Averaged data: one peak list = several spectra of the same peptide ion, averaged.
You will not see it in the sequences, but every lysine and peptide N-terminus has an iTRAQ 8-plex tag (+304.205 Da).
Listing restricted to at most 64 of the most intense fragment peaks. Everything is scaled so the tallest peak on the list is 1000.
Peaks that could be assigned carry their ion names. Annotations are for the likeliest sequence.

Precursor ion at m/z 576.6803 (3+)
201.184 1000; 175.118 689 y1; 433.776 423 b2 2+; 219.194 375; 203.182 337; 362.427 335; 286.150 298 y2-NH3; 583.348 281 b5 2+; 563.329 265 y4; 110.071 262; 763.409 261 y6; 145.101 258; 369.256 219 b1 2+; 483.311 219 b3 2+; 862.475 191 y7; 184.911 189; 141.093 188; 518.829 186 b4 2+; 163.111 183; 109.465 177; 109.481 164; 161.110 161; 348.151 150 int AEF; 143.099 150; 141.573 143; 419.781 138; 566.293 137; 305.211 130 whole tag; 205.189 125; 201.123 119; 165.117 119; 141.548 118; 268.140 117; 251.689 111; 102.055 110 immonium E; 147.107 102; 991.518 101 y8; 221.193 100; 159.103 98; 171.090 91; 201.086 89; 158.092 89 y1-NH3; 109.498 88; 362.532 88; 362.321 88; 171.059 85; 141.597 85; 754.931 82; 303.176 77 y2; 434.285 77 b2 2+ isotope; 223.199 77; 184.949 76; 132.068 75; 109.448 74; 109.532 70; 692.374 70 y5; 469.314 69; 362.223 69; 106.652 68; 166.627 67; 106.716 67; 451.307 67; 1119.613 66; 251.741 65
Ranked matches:
1. KEVAEFIQR 0.99
Mods: only the fixed ones
Chemical formula: C64[13C]14H130N20[15N]2O21
Matched intensity: 36%
Source protein: Glutamate--glyoxylate aminotransferase 1 (GGAT1, Q9LR30)
Location: 114-122
Order taken from the database: F6-I7

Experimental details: Derived from Arabidopsis thaliana. Precursors were fragmented using HCD.